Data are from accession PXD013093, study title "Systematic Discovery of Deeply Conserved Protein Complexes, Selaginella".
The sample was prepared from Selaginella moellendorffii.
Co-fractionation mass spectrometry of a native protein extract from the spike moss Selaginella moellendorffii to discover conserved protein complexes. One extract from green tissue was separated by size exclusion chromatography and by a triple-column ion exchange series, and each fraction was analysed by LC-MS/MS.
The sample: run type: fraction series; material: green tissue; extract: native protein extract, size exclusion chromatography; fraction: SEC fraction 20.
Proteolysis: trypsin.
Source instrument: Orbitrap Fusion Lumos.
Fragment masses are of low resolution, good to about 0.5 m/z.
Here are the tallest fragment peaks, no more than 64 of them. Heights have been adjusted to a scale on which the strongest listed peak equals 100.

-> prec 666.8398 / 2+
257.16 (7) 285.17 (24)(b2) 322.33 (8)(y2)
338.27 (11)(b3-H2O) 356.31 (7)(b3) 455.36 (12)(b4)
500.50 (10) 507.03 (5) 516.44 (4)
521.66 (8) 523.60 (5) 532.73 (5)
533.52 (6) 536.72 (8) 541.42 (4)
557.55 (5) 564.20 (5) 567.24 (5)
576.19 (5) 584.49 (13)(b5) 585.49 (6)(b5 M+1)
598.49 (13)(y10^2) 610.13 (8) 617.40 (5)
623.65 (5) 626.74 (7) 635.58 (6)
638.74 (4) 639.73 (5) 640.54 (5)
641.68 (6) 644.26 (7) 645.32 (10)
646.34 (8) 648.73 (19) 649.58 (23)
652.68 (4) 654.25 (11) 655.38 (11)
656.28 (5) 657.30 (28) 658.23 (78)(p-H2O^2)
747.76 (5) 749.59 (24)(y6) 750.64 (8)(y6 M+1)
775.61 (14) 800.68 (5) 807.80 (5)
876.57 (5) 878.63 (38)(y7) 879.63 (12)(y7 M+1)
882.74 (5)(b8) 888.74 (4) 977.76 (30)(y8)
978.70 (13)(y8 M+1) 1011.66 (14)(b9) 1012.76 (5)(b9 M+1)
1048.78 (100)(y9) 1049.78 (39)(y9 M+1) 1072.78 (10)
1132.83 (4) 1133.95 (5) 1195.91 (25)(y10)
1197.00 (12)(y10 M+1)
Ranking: {"HFAVEGQLEFR": "99%"}
Modified residues: none | Molecular formula: C61H89N17O17 | Calculated monoisotopic mass: 1331.6622 Da | Precursor mass error: +2.1 ppm | Intensity explained: 61% | Cleavages seen: 7 of 10 | Order taken from the database: G6-L8, F10-R11